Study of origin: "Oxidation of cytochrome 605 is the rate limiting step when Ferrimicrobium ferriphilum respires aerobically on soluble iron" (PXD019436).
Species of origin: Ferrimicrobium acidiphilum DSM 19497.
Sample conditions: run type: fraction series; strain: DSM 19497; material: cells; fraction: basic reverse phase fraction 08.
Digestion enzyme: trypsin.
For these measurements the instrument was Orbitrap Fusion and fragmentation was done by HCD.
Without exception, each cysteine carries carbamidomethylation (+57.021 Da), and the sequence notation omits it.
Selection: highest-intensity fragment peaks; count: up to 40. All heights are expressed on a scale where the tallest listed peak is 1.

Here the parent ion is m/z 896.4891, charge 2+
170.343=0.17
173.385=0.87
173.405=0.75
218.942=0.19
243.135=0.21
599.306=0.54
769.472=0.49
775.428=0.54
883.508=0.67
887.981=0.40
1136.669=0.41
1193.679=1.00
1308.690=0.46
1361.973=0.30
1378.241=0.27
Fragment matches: {"769.472": "y7", "883.508": "y8 +N", "1136.669": "y11 +PGV", "1193.679": "y12 +G", "775.428": "y15²⁺ +LQD", "243.135": "b2 +LE", "599.306": "b5 +LQD", "887.981": "precursor-NH3²⁺"}
Match: LELQDGPGVNPVNVGRK 0.90
PTMs: none; Molecular formula: C77H130N24O25; Calculated mass: 1790.9639 Da; Explained intensity: 59%; Cleavages seen: 5 of 16; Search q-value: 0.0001; From protein: Glutathione-independent formaldehyde dehydrogenase (fdhA, A0A0D8FW21); Location: 25-41; Protein's organism: Ferrimicrobium acidiphilum; Residues the ladder does not order: L1-E2, L3-D5, P7-V9, P11-K17